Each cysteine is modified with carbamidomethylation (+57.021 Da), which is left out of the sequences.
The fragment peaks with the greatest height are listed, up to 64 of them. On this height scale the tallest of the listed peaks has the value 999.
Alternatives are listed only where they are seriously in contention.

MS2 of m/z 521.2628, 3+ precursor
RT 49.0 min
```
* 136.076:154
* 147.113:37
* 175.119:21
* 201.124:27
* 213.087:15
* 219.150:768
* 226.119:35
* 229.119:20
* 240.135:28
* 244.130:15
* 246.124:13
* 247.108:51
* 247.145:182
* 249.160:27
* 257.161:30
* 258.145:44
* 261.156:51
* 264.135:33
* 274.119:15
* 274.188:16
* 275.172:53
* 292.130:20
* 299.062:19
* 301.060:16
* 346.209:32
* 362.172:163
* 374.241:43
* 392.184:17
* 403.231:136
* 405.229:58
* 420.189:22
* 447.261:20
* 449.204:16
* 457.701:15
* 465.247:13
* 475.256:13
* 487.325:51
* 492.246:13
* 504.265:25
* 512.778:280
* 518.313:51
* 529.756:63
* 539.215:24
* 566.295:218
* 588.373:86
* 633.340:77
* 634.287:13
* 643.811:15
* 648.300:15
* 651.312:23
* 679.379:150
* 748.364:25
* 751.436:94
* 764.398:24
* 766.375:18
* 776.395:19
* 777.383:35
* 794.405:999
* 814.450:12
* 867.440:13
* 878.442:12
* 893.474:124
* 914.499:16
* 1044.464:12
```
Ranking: {"EKPQPDAYDIMVR": "fairly confident"}
Chemical formula: C68H108N18O22S; Precursor error: +3.8 ppm; Protein match: NOP14 nucleolar protein (Nop14, A0A8C2LPU1); Location: 244-256; Measured neutral mass: 1560.767 Da
Interpreted peaks:
- 136.076: Y immonium
- 175.119: y1
- 240.135: b2-H2O
- 257.161: y2-NH3
- 258.145: b2
- 274.188: y2
- 405.229: y3
- 465.247: b4-H2O
- 518.313: y4
- 633.340: y5
- 643.811: y11-H2O²⁺
- 748.364: b7-H2O
- 766.375: b7
- 867.440: y7
- 1044.464: b9
Looks chimeric with: FVDLYGAQK/2 at m/z 520.78, with y1 147.113, b2 247.145, y2 275.172, y3 346.209, b3 362.172, y4 403.231, b4 475.256, y5 566.295, y6 679.379, y7 794.405, y8 893.474

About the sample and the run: Species sampled: Cricetulus griseus. Recorded for this sample: strain: CHO-K1GS (non-antibody producing); material: cell pellet; medium: CD FortiCHO with 4 mM L-glutamine; treatment: cycloheximide before harvest; dose: 100 µg/ml for 5 min; time: 96 h (exponential phase). Protease: trypsin. The spectra come from Orbitrap Eclipse, and fragmentation was by HCD.